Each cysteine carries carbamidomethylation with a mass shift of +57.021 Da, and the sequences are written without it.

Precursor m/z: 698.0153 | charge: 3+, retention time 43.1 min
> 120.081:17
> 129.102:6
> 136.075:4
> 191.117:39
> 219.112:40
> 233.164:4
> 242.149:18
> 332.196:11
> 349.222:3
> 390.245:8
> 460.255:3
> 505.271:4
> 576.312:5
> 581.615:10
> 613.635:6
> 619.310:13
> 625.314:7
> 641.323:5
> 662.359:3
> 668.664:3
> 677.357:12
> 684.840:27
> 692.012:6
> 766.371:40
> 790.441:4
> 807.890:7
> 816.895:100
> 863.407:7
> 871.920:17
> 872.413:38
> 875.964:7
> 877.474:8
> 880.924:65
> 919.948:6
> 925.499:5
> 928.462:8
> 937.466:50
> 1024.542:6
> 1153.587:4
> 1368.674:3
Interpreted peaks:
* 390.245 = y3+ +SRK
* 505.271 = y4+ +D
* 576.312 = y5+ +A
* 677.357 = y6+ +T
* 790.441 = y7+ +L
* 877.474 = y8+ +S
* 1024.542 = y9+ +F
* 1153.587 = y10+ +E
* 641.323 = y11++ +Q
* 1368.674 = y12+ +S
* 684.840 = y12++
* 766.371 = y13++ +Y
* 816.895 = y14++ +T
* 880.924 = y15++ +Q
* 937.466 = y16++ +L
* 625.314 = y16+++
* 219.112 = b2+ +AF
* 332.196 = b3+ +L
* 460.255 = b4+ +Q
* 129.102 = y1-H2O+
* 807.890 = y14-H2O++
* 871.920 = y15-H2O++
* 872.413 = y15-NH3++
* 928.462 = y16-H2O++
* 191.117 = a2+
* 692.012 = p-H2O+++
* 242.149 = int(LQ)
* 120.081 = Imm-F
* 136.075 = Imm-Y
Proposed peptide: AFLQTYSQEFSLTADSRK
P(correct): 99%
Modified residues: none | Elemental formula: C93H142N24O31 | Error: -1.5 ppm | Intensity explained: 89% | Bonds covered: 14 of 17 | Order not fixed by the main ion series: A1-F2, S16-K18

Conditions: Sample details: run type: standard. Which fragmentation method? HCD. The peptides are synthetic standards.